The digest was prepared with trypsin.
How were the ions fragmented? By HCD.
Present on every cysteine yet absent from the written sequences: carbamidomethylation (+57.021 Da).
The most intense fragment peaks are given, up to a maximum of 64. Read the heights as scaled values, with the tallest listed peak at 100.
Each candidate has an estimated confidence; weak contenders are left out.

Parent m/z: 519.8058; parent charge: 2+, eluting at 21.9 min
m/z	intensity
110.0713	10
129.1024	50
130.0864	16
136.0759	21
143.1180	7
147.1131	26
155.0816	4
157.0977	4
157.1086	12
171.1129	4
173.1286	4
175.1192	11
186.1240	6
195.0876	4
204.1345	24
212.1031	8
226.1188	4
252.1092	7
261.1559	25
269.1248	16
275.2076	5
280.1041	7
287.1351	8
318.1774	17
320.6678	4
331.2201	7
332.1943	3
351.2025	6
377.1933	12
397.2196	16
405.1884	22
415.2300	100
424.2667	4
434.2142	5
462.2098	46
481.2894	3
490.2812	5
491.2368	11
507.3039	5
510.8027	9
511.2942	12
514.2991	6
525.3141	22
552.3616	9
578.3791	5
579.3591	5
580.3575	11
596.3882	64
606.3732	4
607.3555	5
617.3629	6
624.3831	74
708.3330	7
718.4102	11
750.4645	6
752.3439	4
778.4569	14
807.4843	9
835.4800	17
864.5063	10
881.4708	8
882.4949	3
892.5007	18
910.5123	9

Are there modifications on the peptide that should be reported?
None.

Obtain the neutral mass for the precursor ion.
It is 1037.597 Da, since (m/z − 1.00728) × 2 gives that value.

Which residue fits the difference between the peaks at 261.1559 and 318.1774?
The gap equals 57.0215 and corresponds to glycine (G), which has a residue mass of 57.0215.

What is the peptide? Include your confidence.
RPAVTVPGGGK
Match confidence: confident, 99%
Alternative assignments: none close

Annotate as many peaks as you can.
129.1024 (y1-H2O+); 130.0864 (y1-NH3+); 143.1180 (int AV-CO); 147.1131 (y1+); 155.0816 (int PG); 171.1129 (int AV); 186.1240 (y2-H2O+); 204.1345 (y2+); 212.1031 (int PGG); 261.1559 (y3+); 269.1248 (int PGGG); 318.1774 (y4+); 415.2300 (y5+); 424.2667 (b4+); 507.3039 (b5-H2O+); 510.8027 (p-H2O++); 511.2942 (p-NH3++); 514.2991 (y6+); 525.3141 (b5+); 596.3882 (a6+); 606.3732 (b6-H2O+); 607.3555 (b6-NH3+); 624.3831 (b6+); 750.4645 (a8+); 778.4569 (b8+); 807.4843 (a9+); 835.4800 (b9+); 864.5063 (a10+); 892.5007 (b10+)

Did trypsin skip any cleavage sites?
Zero missed sites.

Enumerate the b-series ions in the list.
b4, b5, b6, b8, b9 and b10.

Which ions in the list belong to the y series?
y1, y2, y3, y4, y5 and y6.

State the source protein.
Mucin-2 (MUC2, Q02817), residues 4780 to 4790.